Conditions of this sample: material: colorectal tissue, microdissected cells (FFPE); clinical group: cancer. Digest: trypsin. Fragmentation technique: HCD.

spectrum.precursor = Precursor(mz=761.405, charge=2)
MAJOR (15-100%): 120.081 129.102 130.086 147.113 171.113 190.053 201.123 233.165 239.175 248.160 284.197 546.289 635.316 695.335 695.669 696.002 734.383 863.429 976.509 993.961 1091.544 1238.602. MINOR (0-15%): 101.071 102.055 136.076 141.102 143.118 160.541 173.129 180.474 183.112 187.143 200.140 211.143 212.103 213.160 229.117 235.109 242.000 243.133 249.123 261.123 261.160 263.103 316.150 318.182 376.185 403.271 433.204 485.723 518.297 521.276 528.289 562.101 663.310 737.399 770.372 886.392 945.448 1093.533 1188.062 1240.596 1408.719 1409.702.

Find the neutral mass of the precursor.
In daltons, 1520.795, from (m/z − 1.00728) × 2.

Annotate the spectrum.
Imm-E at 102.055, Imm-F at 120.081, y(1)-H2O at 129.102, y(1)-NH3 at 130.086, a(2) at 143.118, y(1) at 147.113, b(2) at 171.113, int. DL-CO at 201.123, int. DL at 229.117, int. LF-CO at 233.165, int. FD-CO at 235.109, int. LE at 243.133, y(2) at 248.160, int. LF at 261.160, int. FD at 263.103, b(3) at 284.197, int. GLF at 318.182, int. LFD at 376.185, a(5) at 518.297, y(4) at 521.276, b(5)-H2O at 528.289, b(5) at 546.289, y(5) at 635.316, y(6) at 734.383, y(7) at 863.429, y(8) at 976.509, y(9) at 1091.544, y(10) at 1238.602, y(12) at 1408.719

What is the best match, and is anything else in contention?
{"IGLFDLEVNC[+57.0215]LTK": "99%"}

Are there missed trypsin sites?
There are none.

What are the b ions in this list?
b2, b3 and b5.

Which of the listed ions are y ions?
y1, y2, y4, y5, y6, y7, y8, y9, y10 and y12.